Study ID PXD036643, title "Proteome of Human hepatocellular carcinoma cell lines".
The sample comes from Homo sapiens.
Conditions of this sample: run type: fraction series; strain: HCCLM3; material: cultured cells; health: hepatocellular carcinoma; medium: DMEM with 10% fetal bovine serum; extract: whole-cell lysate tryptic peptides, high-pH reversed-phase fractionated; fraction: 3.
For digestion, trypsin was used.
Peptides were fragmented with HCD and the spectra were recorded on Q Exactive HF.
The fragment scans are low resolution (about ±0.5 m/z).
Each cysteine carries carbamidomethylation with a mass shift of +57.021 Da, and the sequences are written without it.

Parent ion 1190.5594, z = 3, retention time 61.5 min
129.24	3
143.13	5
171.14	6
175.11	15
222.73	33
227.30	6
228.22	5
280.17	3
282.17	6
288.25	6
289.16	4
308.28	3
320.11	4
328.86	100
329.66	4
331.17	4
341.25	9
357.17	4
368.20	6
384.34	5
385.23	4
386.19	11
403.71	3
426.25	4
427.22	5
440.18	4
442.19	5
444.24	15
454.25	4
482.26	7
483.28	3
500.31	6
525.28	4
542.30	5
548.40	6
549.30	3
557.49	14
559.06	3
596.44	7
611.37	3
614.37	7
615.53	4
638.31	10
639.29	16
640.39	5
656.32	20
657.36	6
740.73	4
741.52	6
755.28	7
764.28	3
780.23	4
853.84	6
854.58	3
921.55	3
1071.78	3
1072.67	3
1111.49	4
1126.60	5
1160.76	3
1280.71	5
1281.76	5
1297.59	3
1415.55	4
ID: AVGEPMRPLAEECCQLGLGLCDQVDDPDLRR (confident, 99%)
Mods: only the fixed ones
Formula: C146H241N45O51S4
Precursor mass error: +0.9 ppm
Organism: Homo sapiens
Assigned peaks: 328.86 is y5^2, 222.73 is y3^2, 656.32 is y5, 639.29 is y5-NH3, 444.24 is y3, 175.11 is y1, 557.49 is y9^2, 386.19 is y6^2, 638.31 is y5-H2O, 657.36 is y5 isotope, 171.14 is b2, 741.52 is b7, 1280.71 is b12, 640.39 is y5-NH3 isotope, 143.13 is a2, 542.30 is y4-NH3, 1281.76 is b12 isotope, 454.25 is b5, 331.17 is y2, 357.17 is b4, 280.17 is y4^2